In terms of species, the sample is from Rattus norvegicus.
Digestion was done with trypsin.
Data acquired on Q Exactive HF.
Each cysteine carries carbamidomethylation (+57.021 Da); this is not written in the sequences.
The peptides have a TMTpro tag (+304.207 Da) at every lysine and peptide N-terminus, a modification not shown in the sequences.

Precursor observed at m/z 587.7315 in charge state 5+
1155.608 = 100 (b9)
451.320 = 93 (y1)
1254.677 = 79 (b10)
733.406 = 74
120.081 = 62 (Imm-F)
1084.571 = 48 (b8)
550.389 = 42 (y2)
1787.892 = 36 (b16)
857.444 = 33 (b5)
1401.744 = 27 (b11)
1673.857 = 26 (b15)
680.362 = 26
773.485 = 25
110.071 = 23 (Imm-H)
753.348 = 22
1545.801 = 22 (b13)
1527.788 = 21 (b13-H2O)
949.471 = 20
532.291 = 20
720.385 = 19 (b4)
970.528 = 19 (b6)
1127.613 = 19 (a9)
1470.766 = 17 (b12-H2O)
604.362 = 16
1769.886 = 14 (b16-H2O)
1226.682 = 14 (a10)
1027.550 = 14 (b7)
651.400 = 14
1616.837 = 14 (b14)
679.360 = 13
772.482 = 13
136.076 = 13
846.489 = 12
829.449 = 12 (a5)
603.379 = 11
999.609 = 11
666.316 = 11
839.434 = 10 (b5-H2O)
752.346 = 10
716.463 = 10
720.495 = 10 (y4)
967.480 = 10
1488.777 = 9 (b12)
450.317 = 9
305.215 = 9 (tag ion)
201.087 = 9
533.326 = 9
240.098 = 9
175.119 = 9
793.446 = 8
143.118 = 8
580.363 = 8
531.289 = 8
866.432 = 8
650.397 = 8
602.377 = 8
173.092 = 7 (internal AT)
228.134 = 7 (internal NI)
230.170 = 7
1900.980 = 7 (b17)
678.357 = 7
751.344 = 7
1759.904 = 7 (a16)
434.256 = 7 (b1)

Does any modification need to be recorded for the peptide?
None.

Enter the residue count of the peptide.
It has 25 residues.

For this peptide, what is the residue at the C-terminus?
Lysine, i.e. K.

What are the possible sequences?
EQASHLGGAVFSGAGNIAAATGLVK, almost certain

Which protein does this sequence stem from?
Beta-synuclein (Sncb, Q63754), residues 61 to 85.

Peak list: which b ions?
b1, b4, b5, b6, b7, b8, b9, b10, b11, b12, b13, b14, b15, b16 and b17.

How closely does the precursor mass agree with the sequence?
Compared with the calculated m/z (587.7317), the error amounts to -0.3 ppm.

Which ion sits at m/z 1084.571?
Ion b8 is the peak at m/z 1084.571: the first 8 residues (EQASHLGG), charge 1+.